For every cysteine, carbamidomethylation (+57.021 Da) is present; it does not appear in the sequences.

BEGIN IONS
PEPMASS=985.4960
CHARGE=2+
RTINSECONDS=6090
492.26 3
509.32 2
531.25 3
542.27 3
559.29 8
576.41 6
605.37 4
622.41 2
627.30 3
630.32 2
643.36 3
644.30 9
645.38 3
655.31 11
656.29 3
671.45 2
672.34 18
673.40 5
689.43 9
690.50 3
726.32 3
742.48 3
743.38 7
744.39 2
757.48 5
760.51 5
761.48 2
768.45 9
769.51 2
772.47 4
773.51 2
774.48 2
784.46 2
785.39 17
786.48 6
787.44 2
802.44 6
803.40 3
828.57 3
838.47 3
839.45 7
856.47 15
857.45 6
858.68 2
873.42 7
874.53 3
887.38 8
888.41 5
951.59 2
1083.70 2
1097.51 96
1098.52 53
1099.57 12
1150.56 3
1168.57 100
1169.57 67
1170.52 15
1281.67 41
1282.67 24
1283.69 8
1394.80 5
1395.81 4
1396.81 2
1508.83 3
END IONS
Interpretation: IAYNNLIAPIDESDFFK
Est. probability: 0.99
Lower-ranked matches: none found
Formula: C92H136N20O28
Monoisotopic mass: 1968.9833 Da
Share of listed intensity explained: 78%
Bonds covered: 8 of 16
Protein match: ABC transporter ATP binding protein (mhp026, Q602C4)
Protein positions: 345-361
Precursor neutral mass: 1968.977 Da
Order taken from the database: I1-N4, P9-I10, S13-K17
Matched peaks: y5 at 643.36; y6 at 772.47; y7 at 887.38; y9 at 1097.51; y10 at 1168.57; y11 at 1281.67; y12 at 1394.80; y13 at 1508.83; b6 at 689.43; b7 at 802.44; b8 at 873.42; b10 at 1083.70; y10-H2O at 1150.56; b5-NH3 at 559.29; b6-H2O at 671.45; b6-NH3 at 672.34; b7-H2O at 784.46; b7-NH3 at 785.39; b8-NH3 at 856.47; b6-NH3 isotope at 673.40; b6 isotope at 690.50; y6 isotope at 773.51; b7-NH3 isotope at 786.48; b7 isotope at 803.40; b8-NH3 isotope at 857.45; b8 isotope at 874.53; y7 isotope at 888.41; y9 isotope at 1098.52; y10 isotope at 1169.57; y11 isotope at 1282.67; y12 isotope at 1395.81

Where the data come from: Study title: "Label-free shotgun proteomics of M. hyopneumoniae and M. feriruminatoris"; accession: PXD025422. Species in the dataset: Mesomycoplasma hyopneumoniae 232 and Mycoplasma feriruminatoris. Recorded for this sample: strain: 232; material: cells; medium: Hayflick medium without glucose with 0.5% sodium pyruvate; time: 48 h growth. Enzyme used for proteolysis: trypsin. Fragmentation by CID; spectra measured on LTQ Orbitrap Velos. The fragment scans are low resolution (about ±0.5 m/z).